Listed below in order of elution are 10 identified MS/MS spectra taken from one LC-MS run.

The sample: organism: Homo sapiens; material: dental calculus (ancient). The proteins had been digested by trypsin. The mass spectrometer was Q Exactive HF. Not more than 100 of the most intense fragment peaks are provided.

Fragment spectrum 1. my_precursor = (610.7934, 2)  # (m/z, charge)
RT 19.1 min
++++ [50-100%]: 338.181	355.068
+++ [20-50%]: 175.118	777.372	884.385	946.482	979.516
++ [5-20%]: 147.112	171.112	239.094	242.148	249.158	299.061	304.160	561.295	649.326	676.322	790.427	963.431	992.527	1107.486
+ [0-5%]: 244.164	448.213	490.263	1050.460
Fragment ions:
- y1, 175.12
- y4, 448.21
- y5, 561.30
- y6, 676.32
- y7, 777.37
- y9, 963.43
- y10, 1050.46
- y11, 1107.49
- b2, 171.11
Best hit: LGSGETDLDASR - confident
Modified residues: none | Theoretical neutral mass: 1219.5681 Da

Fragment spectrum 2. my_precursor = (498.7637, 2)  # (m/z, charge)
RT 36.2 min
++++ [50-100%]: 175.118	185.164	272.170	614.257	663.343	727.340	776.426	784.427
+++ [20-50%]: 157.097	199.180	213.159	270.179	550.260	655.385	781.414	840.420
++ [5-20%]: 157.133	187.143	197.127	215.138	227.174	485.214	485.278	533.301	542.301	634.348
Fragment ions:
- y1, 175.12
- y3, 485.21
- y4, 614.26
- y5, 727.34
- y6, 840.42
- b2, 157.10
- b3, 270.18
- y4-CH4SO, 550.26
- y5-CH4SO, 663.34
- y6-CH4SO, 776.43
Best hit: GVLLEM[+15.9949]YR - confident
Modified residues: oxidation on M6 | Theoretical neutral mass: 995.5110 Da

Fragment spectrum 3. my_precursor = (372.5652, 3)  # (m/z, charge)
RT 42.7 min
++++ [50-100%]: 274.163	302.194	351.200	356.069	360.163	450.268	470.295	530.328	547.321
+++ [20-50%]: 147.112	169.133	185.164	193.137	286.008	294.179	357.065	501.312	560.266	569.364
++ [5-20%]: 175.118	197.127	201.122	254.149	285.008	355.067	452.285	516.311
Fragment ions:
- y1, 147.11
- y2, 294.18
- y3, 351.20
- y4, 450.27
- y5, 547.32
- y5²⁺, 274.16
- b4, 470.30
- b5, 569.36
- b4-H2O, 452.29
- int. VP-CO, 169.13
- int. VP, 197.13
- int. PVG, 254.15
Best hit: KLVEVPVGFK - confident
Modified residues: none | Theoretical neutral mass: 1114.6750 Da

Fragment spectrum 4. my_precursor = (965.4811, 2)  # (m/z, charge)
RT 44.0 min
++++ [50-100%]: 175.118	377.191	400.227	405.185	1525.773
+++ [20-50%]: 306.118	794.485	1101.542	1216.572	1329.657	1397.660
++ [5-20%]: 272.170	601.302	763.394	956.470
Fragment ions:
- y1, 175.12
- y11, 1101.54
- y12, 1216.57
- y15, 1525.77
- y15²⁺, 763.39
- b3, 306.12
- b4, 405.19
- b6, 601.30
- b14, 1329.66
- a4, 377.19
- parent-H2O²⁺, 956.47
Best hit: [-17.0265]-QHGVPVLDGAVATTPEEAR - probable
Modified residues: cyclisation to pyroglutamate on the N-terminus | Theoretical neutral mass: 1928.9592 Da

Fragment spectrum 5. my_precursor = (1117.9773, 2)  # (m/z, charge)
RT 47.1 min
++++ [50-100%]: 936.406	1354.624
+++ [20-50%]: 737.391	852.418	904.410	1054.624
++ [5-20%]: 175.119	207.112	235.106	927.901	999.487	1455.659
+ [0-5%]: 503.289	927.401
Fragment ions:
- y1, 175.12
- y7, 737.39
- y8, 852.42
- y9, 999.49
- y12, 1354.62
- y13, 1455.66
- y17²⁺, 936.41
- b2, 235.11
- y17-CH4SO²⁺, 904.41
- y17-H2O²⁺, 927.40
- y17-NH3²⁺, 927.90
- a2, 207.11
Best hit: AYEPDGM[+15.9949]TPEEFDTFGGTVR - probable
Modified residues: oxidation on M7 | Theoretical neutral mass: 2233.9474 Da

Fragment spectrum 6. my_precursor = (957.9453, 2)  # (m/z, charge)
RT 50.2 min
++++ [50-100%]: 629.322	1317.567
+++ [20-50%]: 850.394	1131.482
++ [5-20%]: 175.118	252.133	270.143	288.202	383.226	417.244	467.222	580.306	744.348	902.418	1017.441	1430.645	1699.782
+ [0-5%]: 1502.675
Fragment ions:
- y1, 175.12
- y2, 288.20
- y3, 417.24
- y5, 629.32
- y6, 744.35
- y8, 902.42
- y9, 1017.44
- y10, 1131.48
- y11, 1317.57
- y12, 1430.65
- y15, 1699.78
- y15²⁺, 850.39
- b5-H2O, 467.22
- b6-H2O, 580.31
- int. PTA-H2O, 252.13
- int. PTA, 270.14
- int. PTAL, 383.23
Best hit: NTPTALWNDSADPDELR - confident
Modified residues: none | Theoretical neutral mass: 1913.8755 Da

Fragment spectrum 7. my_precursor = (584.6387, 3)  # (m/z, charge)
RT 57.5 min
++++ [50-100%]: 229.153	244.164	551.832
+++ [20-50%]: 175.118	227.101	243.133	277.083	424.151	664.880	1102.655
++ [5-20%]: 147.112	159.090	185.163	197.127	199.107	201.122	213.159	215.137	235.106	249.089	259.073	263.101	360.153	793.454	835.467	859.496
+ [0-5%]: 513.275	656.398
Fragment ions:
- y1, 147.11
- y2, 244.16
- y6, 656.40
- y7, 793.45
- y10, 1102.66
- y10²⁺, 551.83
- y12²⁺, 664.88
- b2, 277.08
- b3, 424.15
- b2-H2O, 259.07
- b3-CH4SO, 360.15
- a2, 249.09
- int. VI-CO, 185.16
- int. PV, 197.13
- int. PE-CO, 199.11
- int. VI, 213.16
- int. PE, 227.10
Best hit: M[+15.9949]EFPEPVIHIAVEPK - confident
Modified residues: oxidation on M1 | Theoretical neutral mass: 1750.8964 Da

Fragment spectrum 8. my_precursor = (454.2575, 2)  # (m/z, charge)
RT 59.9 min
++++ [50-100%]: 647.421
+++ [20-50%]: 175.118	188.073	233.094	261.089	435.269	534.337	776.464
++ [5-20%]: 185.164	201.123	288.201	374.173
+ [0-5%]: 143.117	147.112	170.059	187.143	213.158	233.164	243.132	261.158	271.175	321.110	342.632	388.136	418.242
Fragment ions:
- y1, 175.12
- y2, 288.20
- y3, 435.27
- y4, 534.34
- y5, 647.42
- y6, 776.46
- b2, 261.09
- b3, 374.17
- y2-NH3, 271.18
- y3-NH3, 418.24
- a2, 233.09
- int. LV-CO, 185.16
- int. LV, 213.16
- int. FI-CO, 233.16
- int. EL, 243.13
- int. FI, 261.16
Best hit: MELVFIR - confident
Modified residues: none | Theoretical neutral mass: 906.4997 Da

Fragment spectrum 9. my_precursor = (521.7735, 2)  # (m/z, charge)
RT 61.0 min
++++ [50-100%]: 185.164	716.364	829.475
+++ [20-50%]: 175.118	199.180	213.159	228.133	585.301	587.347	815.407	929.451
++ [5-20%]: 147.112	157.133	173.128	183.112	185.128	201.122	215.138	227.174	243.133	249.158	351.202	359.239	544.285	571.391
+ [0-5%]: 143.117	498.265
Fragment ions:
- y1, 147.11
- y3, 351.20
- y4, 498.27
- y5, 585.30
- y7, 815.41
- y8, 929.45
- b2, 228.13
Best hit: INVMSFGFK - confident
Modified residues: none | Theoretical neutral mass: 1041.5317 Da

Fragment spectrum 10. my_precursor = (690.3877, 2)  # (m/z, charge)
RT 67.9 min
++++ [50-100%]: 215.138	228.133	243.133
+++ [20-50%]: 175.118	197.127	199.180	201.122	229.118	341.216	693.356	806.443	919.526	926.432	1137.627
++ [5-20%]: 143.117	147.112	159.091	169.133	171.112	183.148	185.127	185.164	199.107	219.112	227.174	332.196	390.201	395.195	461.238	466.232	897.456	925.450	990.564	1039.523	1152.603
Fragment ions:
- y1, 147.11
- y3, 395.20
- y4, 466.23
- y6, 693.36
- y7, 806.44
- y8, 919.53
- y9, 990.56
- y10, 1137.63
- b2, 243.13
- b3, 390.20
- b4, 461.24
- a2, 215.14
- int. AL, 185.13
- int. LL-CO, 199.18
- int. FA, 219.11
- int. LL, 227.17
- int. LN, 228.13
- int. FAL, 332.20
- int. LLN, 341.22
Best hit: LEFALLNLAM[+15.9949]TK - confident
Modified residues: oxidation on M10 | Theoretical neutral mass: 1378.7530 Da